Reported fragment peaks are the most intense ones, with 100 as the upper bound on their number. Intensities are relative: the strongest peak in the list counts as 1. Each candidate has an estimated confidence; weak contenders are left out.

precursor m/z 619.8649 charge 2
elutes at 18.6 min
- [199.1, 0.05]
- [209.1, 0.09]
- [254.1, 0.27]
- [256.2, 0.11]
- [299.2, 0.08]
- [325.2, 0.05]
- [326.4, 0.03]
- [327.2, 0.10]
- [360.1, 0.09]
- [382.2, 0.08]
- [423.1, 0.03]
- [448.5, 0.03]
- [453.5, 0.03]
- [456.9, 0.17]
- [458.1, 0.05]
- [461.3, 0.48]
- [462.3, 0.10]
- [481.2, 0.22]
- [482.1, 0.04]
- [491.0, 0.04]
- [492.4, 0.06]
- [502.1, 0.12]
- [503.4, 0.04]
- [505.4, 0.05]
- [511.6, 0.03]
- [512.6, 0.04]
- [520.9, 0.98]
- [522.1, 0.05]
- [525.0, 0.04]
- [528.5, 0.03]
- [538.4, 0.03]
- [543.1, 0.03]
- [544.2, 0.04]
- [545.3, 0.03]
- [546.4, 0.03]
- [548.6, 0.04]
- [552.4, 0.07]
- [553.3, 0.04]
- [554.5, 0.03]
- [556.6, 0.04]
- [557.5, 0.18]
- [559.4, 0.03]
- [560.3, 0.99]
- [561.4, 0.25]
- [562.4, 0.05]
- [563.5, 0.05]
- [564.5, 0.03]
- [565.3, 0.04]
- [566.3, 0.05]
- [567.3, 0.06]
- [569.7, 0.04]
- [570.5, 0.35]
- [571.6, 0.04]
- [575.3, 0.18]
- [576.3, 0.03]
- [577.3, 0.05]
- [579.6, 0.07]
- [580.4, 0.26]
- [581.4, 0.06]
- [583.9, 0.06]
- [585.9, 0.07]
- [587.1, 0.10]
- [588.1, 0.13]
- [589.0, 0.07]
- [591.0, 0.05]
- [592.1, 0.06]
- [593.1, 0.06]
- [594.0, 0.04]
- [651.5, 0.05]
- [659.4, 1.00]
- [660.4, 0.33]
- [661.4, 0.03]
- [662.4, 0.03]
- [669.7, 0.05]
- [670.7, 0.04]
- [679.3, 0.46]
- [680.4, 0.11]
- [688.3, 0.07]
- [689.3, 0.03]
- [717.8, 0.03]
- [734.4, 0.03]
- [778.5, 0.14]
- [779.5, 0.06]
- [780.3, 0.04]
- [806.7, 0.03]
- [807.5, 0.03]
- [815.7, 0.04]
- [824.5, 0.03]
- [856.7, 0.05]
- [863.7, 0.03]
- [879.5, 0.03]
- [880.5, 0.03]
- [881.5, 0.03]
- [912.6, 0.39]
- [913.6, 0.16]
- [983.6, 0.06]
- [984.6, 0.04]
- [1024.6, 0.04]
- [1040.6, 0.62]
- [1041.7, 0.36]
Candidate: TPKPPLSTGGKR, 50% or AALAPAKESPRK, 5%
Another sequence also explains some of the peaks.
Measured neutral mass: 1237.715 Da
Ions assigned for the first candidate: 199.1 [b2], 299.2 [a3], 327.2 [b3], 360.1 [y3 or y7^2], 456.9 [y9^2], 503.4 [b5-H2O], 520.9 [y10^2], 879.5 [b9], 912.6 [y9], 913.6 [y9+i], 1040.6 [y10], 1041.7 [y10+i]

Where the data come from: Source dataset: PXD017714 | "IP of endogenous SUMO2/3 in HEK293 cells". The sample under study is from Homo sapiens. Sample conditions: strain: HEK293 Flp-In T-REx; material: cells; genotype: tetracycline-inducible BirA*-glucocorticoid receptor (wild type GR); treatment: vehicle (ethanol); time: 2 h; temperature: 37 °C (no heat shock); extract: SUMO2/3 immunoprecipitation. Peptides were produced with trypsin as the protease. Peptides were fragmented with CID and the spectra were recorded on LTQ Orbitrap Elite. Low-resolution MS/MS; allow 0.5 m/z on fragment masses.